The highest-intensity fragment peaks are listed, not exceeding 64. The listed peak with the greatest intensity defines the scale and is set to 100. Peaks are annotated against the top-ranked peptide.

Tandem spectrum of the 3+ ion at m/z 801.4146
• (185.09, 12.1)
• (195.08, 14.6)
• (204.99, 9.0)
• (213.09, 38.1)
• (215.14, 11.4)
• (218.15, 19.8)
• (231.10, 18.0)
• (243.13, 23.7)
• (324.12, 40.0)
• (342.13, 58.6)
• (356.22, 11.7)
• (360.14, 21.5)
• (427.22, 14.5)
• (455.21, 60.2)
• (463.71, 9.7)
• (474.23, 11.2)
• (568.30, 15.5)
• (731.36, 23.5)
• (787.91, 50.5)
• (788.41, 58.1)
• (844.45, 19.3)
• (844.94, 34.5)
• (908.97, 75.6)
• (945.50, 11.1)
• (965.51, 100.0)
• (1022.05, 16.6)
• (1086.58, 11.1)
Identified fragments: 218.15 -> y2, 731.36 -> y13²⁺, 787.91 -> y14²⁺, 844.45 -> y15²⁺, 908.97 -> y16²⁺, 965.51 -> y17²⁺, 1022.05 -> y18²⁺, 1086.58 -> y19²⁺, 231.10 -> b2, 360.14 -> b3, 213.09 -> b2-H2O, 342.13 -> b3-H2O, 455.21 -> b4-H2O, 568.30 -> b5-H2O, 215.14 -> int TI, 243.13 -> int EI, 356.22 -> int EIL, 788.41 -> y14²⁺ 13C
Suggested sequence: ETEILEILDENSRADLETIAK
P(correct): 90%
Modifications: none | Calculated monoisotopic mass: 2401.2224 Da | Share of listed intensity explained: 80% | Bond coverage: 8 of 20 | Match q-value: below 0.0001

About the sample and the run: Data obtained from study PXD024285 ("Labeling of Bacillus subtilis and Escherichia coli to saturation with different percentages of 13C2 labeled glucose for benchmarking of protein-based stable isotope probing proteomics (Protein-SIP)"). Species in the dataset: Escherichia coli and Bacillus subtilis subsp. subtilis 6051-HGW. Conditions of this sample: strain: ATCC 6051; material: cells; medium: Bacillus minimal medium with glucose; treatment: glucose-2-13C labeling; dose: 0% 13C2 glucose (natural abundance). Protease: trypsin. Instrument = Q Exactive Plus; fragmentation = HCD.